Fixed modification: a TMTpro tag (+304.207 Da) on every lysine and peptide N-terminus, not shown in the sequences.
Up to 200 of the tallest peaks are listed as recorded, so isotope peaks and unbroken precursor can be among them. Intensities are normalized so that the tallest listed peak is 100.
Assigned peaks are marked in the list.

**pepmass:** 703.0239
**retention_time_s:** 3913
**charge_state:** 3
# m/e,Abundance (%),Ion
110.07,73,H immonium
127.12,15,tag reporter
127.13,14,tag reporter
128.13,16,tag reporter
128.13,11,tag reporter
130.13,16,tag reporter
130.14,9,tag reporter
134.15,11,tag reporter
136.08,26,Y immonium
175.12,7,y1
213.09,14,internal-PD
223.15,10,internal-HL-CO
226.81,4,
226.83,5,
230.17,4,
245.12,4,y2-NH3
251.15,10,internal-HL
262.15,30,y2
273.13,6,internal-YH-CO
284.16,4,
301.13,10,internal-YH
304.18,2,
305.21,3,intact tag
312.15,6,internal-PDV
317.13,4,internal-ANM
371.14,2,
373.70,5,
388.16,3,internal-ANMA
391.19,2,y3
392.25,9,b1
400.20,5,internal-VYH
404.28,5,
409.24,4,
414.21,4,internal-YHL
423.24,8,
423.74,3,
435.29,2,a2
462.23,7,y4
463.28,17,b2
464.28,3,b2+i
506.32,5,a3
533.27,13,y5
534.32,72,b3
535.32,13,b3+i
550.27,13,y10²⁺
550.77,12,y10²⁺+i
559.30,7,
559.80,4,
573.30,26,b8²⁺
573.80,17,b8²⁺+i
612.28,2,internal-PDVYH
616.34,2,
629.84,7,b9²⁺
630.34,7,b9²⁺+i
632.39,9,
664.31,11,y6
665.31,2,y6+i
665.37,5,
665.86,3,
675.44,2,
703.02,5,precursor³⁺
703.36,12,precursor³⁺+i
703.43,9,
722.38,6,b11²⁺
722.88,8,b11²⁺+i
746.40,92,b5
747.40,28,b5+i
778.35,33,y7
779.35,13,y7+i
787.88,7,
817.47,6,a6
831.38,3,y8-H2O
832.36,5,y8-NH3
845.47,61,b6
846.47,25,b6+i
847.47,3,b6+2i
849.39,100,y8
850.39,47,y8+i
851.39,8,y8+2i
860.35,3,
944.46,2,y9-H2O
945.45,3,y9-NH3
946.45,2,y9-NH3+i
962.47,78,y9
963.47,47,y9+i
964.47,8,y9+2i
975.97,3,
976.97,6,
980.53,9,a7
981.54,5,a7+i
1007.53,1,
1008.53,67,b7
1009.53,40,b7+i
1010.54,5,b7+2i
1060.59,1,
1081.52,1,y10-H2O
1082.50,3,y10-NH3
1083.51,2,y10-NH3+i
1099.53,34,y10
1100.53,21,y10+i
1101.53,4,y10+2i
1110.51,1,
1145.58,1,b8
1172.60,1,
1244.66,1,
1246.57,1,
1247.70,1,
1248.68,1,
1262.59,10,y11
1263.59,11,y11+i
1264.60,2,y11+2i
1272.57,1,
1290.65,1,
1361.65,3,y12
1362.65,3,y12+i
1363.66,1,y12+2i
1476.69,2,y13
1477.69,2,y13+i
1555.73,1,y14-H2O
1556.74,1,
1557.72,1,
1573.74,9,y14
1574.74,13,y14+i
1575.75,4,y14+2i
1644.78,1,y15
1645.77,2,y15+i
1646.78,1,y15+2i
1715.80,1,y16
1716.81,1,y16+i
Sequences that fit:
  SAAPDVYHLANMAAESR (confidence 99%)
Elemental formula: C84[13C]7H144N24[15N]2O29S
Precursor mass error: +0.5 ppm
Bonds covered: 16 of 16
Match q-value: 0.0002
Residues the ladder does not order: none

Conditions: Enzymatic digestion was performed using trypsin. Spectrometer: Orbitrap Fusion Lumos.